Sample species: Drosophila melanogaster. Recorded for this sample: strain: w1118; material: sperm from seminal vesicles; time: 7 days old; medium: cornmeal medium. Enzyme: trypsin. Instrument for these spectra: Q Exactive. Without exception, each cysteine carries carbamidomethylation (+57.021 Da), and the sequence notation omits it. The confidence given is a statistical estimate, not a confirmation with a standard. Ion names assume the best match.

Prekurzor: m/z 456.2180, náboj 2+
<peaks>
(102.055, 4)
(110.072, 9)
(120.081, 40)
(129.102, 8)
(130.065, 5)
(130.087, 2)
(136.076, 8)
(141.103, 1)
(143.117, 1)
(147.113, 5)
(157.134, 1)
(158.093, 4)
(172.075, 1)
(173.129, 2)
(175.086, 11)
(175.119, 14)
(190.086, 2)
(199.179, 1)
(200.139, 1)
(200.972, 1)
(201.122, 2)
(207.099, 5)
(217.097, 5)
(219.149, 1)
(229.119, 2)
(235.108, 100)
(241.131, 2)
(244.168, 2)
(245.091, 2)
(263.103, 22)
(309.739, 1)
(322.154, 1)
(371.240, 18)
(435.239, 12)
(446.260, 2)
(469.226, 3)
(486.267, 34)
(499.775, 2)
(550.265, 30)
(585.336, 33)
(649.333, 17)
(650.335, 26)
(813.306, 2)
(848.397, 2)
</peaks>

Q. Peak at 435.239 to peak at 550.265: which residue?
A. Gap 115.026: aspartate (D), residue mass 115.027.

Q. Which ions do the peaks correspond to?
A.
| m/z | ion |
|---|---|
| 175.119 | y1 |
| 322.154 | y2 |
| 435.239 | y3 |
| 550.265 | y4 |
| 649.333 | y5 |
| 263.103 | b2 |
| 158.093 | y1-NH3 |
| 371.240 | y3-CH4SO |
| 486.267 | y4-CH4SO |
| 585.336 | y5-CH4SO |
| 245.091 | b2-H2O |
| 235.108 | a2 |
| 201.122 | int(DL-CO) |
| 229.119 | int(DL) |
| 120.081 | imm. F |

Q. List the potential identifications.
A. DFVDLM[Oxidation]R
How sure: 99%

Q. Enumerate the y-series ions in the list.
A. y1, y2, y3, y4 and y5.

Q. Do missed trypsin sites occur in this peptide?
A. None were missed.

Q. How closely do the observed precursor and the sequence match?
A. Error in ppm: -0.4 (calculated m/z 456.2182).

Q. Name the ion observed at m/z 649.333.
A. The peak at m/z 649.333 is y5: the last 5 residues (VDLMR), charge 1+.